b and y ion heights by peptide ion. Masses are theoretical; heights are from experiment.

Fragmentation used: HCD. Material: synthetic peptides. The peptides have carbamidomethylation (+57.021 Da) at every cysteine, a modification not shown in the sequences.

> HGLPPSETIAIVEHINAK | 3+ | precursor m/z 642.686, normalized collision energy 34
<peaks>
147.113 [64] = y_1
195.088 [41] = b_2
218.150 [19] = y_2
251.642 [10] = b_5^2
308.172 [40] = b_3
332.193 [32] = y_3
359.680 [7] = b_7^2
405.224 [17] = b_4
405.727 [10] = y_7^2
410.203 [34] = b_8^2
445.277 [24] = y_4
462.269 [12] = y_8^2
497.788 [6] = y_9^2
502.264 [12] = b_10^2
502.277 [12] = b_5
582.336 [40] = y_5
589.309 [16] = b_6
711.378 [38] = y_6
718.352 [49] = b_7
761.417 [6] = y_14^2
809.944 [43] = y_15^2
810.447 [100] = y_7
819.400 [76] = b_8
923.531 [46] = y_8
932.484 [12] = b_9
994.568 [55] = y_9
1003.521 [42] = b_10
1107.652 [13] = y_10
1344.716 [7] = b_13
</peaks>

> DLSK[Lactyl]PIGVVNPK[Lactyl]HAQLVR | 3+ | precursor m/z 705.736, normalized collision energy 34
<peaks>
175.119 [39] = y_1
229.118 [29] = b_2
316.150 [42] = b_3
510.801 [28] = y_8^2
567.823 [12] = y_9^2
617.357 [10] = y_10^2
695.402 [47] = y_12^2
723.426 [26] = y_6
751.944 [13] = y_13^2
800.470 [74] = y_14^2
1020.595 [100] = y_8
1134.638 [68] = y_9
1233.706 [52] = y_10
1332.775 [9] = y_11
1389.796 [26] = y_12
</peaks>

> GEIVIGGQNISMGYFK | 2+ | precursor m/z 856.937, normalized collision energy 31
<peaks>
147.113 [8] = y_1
187.071 [30] = b_2
294.181 [13] = y_2
300.155 [100] = b_3
399.224 [43] = b_4
457.245 [6] = y_3
480.236 [1] = y_8^2
512.308 [4] = b_5
514.266 [18] = y_4
544.266 [1] = y_9^2
569.329 [2] = b_6
572.776 [1] = y_10^2
601.287 [1] = y_11^2
626.351 [1] = b_7
645.307 [13] = y_5
657.829 [1] = y_12^2
707.363 [1] = y_13^2
732.339 [26] = y_6
754.409 [1] = b_8
845.423 [7] = y_7
868.452 [1] = b_9
959.466 [9] = y_8
981.536 [1] = b_10
1068.568 [1] = b_11
1087.524 [2] = y_9
1144.546 [11] = y_10
1201.567 [54] = y_11
1256.630 [1] = b_13
1314.651 [28] = y_12
1413.719 [5] = y_13
1419.694 [1] = b_14
</peaks>

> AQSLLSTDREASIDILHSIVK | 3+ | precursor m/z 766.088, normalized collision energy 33
<peaks>
147.113 [23] = y_1
200.103 [59] = b_2
246.181 [10] = y_2
287.135 [29] = b_3
348.724 [3] = y_6^2
359.265 [5] = y_3
400.219 [4] = b_4
446.297 [20] = y_4
513.303 [2] = b_5
583.356 [19] = y_5
696.440 [12] = y_6
740.928 [11] = y_13^2
744.370 [7] = b_14^2
798.441 [5] = y_14^2
809.524 [14] = y_7
848.965 [13] = y_15^2
857.455 [4] = b_16^2
892.481 [56] = y_16^2
924.551 [14] = y_8
949.023 [44] = y_17^2
1005.565 [27] = y_18^2
1037.635 [5] = y_9
1049.081 [100] = y_19^2
1124.667 [5] = y_10
1487.734 [5] = b_14
</peaks>

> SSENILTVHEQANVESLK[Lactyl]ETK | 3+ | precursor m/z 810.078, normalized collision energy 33
<peaks>
147.113 [29] = y_1
175.071 [34] = b_2
248.160 [39] = y_2
289.163 [4] = y_4^2
304.114 [11] = b_3
377.203 [23] = y_3
418.157 [49] = b_4
531.241 [33] = b_5
577.319 [38] = y_4
644.325 [7] = b_6
690.403 [13] = y_5
745.373 [5] = b_7
777.435 [57] = y_6
792.897 [91] = y_13^2
842.431 [20] = y_14^2
892.955 [48] = y_15^2
906.478 [86] = y_7
949.497 [100] = y_16^2
981.500 [9] = b_9
1005.546 [28] = y_8
1006.039 [12] = y_17^2
1026.516 [5] = b_18^2
1063.060 [22] = y_18^2
1110.543 [4] = b_10
1119.589 [47] = y_9
1127.582 [17] = y_19^2
1190.626 [36] = y_10
1238.601 [6] = b_11
1309.638 [5] = b_12
1318.685 [27] = y_11
1447.728 [39] = y_12
1584.786 [30] = y_13
1683.855 [6] = y_14
</peaks>

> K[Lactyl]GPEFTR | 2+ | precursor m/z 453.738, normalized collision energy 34
<peaks>
175.119 [59] = y_1
258.145 [13] = b_2
276.167 [7] = y_2
316.158 [3] = b_5^2
325.169 [23] = y_5^2
355.198 [4] = b_3
423.235 [26] = y_3
552.278 [20] = y_4
631.309 [3] = b_5
649.330 [77] = y_5
706.352 [100] = y_6
</peaks>

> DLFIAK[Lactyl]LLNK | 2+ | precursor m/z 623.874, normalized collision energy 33
<peaks>
147.113 [10] = y_1
229.118 [74] = b_2
261.156 [33] = y_2
344.224 [1] = y_5^2
374.240 [23] = y_3
376.187 [32] = b_3
487.324 [22] = y_4
489.271 [5] = b_4
560.308 [3] = b_5
687.440 [25] = y_5
758.477 [100] = y_6
760.424 [3] = b_6
871.561 [52] = y_7
1018.630 [25] = y_8
</peaks>

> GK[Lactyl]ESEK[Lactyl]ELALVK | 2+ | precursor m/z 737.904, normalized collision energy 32
<peaks>
147.113 [54] = y_1
246.181 [25] = y_2
258.145 [100] = b_2
359.265 [22] = y_3
387.187 [40] = b_3
430.302 [24] = y_4
436.776 [1] = y_7^2
466.714 [1] = b_7^2
474.219 [4] = b_4
543.386 [16] = y_5
664.851 [4] = b_11^2
672.429 [23] = y_6
709.393 [4] = y_11^2
872.545 [26] = y_7
932.421 [5] = b_7
1001.588 [12] = y_8
1045.505 [2] = b_8
1088.620 [39] = y_9
1116.542 [6] = b_9
1217.662 [46] = y_10
1229.626 [1] = b_10
</peaks>

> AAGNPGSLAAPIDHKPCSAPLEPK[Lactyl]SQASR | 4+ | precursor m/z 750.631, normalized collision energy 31
<peaks>
143.081 [47] = b_2
175.119 [32] = y_1
200.103 [6] = b_3
231.127 [1] = y_4^2
262.151 [11] = y_2
314.146 [16] = b_4
333.188 [5] = y_3
374.701 [2] = y_6^2
423.227 [83] = y_7^2
448.237 [5] = y_12^3
461.247 [10] = y_4
544.291 [7] = y_9^2
548.279 [42] = y_5
553.275 [1] = b_17^3
592.817 [17] = y_10^2
668.336 [4] = b_8
671.852 [4] = y_12^2
698.353 [5] = y_18^3
748.395 [6] = y_6
800.393 [4] = y_14^2
810.410 [1] = b_10
845.448 [100] = y_7
907.463 [4] = b_11
913.457 [2] = b_27^3
974.490 [4] = y_8
1078.034 [1] = b_22^2
1087.574 [5] = y_9
1184.627 [8] = y_10
1334.163 [1] = b_26^2
1657.812 [3] = b_17
1744.844 [1] = b_18
</peaks>